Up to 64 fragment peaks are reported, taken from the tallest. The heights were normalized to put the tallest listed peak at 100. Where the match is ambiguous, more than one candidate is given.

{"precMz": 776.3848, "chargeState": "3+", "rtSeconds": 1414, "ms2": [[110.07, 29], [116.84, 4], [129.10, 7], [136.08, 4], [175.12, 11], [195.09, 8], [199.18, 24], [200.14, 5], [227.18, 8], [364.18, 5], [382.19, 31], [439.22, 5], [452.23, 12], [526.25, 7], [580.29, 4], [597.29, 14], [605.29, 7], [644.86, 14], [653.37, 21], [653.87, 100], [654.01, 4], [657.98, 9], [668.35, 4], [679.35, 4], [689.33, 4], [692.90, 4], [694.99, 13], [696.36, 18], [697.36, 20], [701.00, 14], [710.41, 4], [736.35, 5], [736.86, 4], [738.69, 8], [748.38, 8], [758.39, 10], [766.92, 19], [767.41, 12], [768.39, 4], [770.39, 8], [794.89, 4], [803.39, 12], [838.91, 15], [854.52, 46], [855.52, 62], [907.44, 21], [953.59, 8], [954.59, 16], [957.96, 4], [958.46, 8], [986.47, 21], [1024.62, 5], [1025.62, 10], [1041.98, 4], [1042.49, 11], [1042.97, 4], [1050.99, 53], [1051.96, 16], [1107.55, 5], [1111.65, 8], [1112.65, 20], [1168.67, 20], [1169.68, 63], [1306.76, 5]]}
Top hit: LIEGTHAYEAYRDEVIYER
Posterior probability: 90%
Could also be: none close
Modified residues: none
Molecular formula: C104H155N27O34
Bonds covered: 8 of 18
From protein: CTP synthase (pyrG, A0A8S0XAF1)
Position in protein: 441-459
Precursor neutral mass: 2326.133 Da
Order taken from the database: Y8-E18
Peak labels:
175.12: y1
803.39: y12(2+)
838.91: y13(2+)
907.44: y14(2+)
957.96: y15(2+)
986.47: y16(2+)
657.98: y16(3+)
1050.99: y17(2+)
701.00: y17(3+)
1107.55: y18(2+)
738.69: y18(3+)
227.18: b2
1041.98: y17-18(2+)
1042.49: y17-17(2+)
199.18: a2
770.39: p-18(3+)
110.07: imm(H)
136.08: imm(Y)
958.46: y15(2+) M+1
Further peaks fit a co-eluting peptide: MLHGSAVPVEAVLAR (2+), giving b3 382.19, b4 439.22, b5 526.25, b6 597.29, b7 696.36, y8 854.52, y9 953.59, y10 1024.62, y12 1168.67

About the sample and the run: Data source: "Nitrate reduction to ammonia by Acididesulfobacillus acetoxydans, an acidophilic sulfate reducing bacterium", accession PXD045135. The analysed material came from Acididesulfobacillus acetoxydans. Experimental condition: strain: DSM 29876; material: cells; medium: anoxic basal medium with glycerol and yeast extract; time: mid-exponential phase; treatment: nitrate as electron acceptor (20 mM nitrate). Digestion enzyme: trypsin. The instrument in this experiment was Orbitrap Exploris 480; ions were fragmented by HCD.